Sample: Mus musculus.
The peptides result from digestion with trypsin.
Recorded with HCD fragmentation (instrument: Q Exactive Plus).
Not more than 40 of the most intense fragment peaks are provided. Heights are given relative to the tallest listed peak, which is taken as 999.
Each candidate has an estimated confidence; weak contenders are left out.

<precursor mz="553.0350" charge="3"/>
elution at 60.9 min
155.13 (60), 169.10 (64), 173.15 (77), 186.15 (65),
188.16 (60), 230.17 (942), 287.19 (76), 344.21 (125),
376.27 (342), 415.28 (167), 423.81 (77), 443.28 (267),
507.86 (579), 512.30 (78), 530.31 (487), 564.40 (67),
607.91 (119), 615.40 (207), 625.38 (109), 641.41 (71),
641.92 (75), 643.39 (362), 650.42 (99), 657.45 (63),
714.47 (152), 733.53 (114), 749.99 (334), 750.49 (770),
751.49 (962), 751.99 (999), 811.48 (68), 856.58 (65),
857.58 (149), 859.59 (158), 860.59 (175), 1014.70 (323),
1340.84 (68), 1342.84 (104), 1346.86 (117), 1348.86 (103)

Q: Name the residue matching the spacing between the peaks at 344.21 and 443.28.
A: The step is 99.07; valine (V) has residue mass 99.07 and matches it.

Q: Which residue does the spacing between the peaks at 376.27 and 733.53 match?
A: Peak-to-peak difference 357.26; matches lysine (K) with a TMT 6/10/11-plex tag, residue mass 357.26.

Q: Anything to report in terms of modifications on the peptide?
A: The answer is yes: a TMT 6/10/11-plex tag on the N-terminus, a TMT 6/10/11-plex tag on K9 and a TMT 6/10/11-plex tag on K10.

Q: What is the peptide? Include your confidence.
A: [TMT6plex]-GGVSLPALK[TMT6plex]K[TMT6plex] - 99%

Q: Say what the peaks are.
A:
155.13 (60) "n/a", 169.10 (64) "n/a", 173.15 (77) "n/a", 186.15 (65) "n/a",
188.16 (60) "n/a", 230.17 (942) "cleaved tag", 287.19 (76) "b1", 344.21 (125) "b2",
376.27 (342) "y1", 415.28 (167) "a3", 423.81 (77) "y3^2", 443.28 (267) "b3",
507.86 (579) "y5^2", 512.30 (78) "b4-18", 530.31 (487) "b4", 564.40 (67) "y6^2",
607.91 (119) "y7^2", 615.40 (207) "a5", 625.38 (109) "b5-18", 641.41 (71) "b9^2",
641.92 (75) "b9^2 isotope", 643.39 (362) "b5", 650.42 (99) "n/a", 657.45 (63) "y8^2",
714.47 (152) "n/a", 733.53 (114) "y2", 749.99 (334) "n/a", 750.49 (770) "n/a",
751.49 (962) "n/a", 751.99 (999) "n/a", 811.48 (68) "b7", 856.58 (65) "n/a",
857.58 (149) "n/a", 859.59 (158) "n/a", 860.59 (175) "n/a", 1014.70 (323) "y5",
1340.84 (68) "n/a", 1342.84 (104) "n/a", 1346.86 (117) "n/a", 1348.86 (103) "n/a"

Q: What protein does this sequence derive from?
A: Histone H1.5 (H1-5, P43276), residues 55 to 64 (shared; other genes: 1).

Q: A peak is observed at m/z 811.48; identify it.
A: The signal at m/z 811.48 corresponds to b7, namely the first 7 residues (GGVSLPA), charge 1+.

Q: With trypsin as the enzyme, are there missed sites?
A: missed=1; after K9.

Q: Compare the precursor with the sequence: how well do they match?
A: Calculated m/z: 553.0375; error: -4.5 ppm.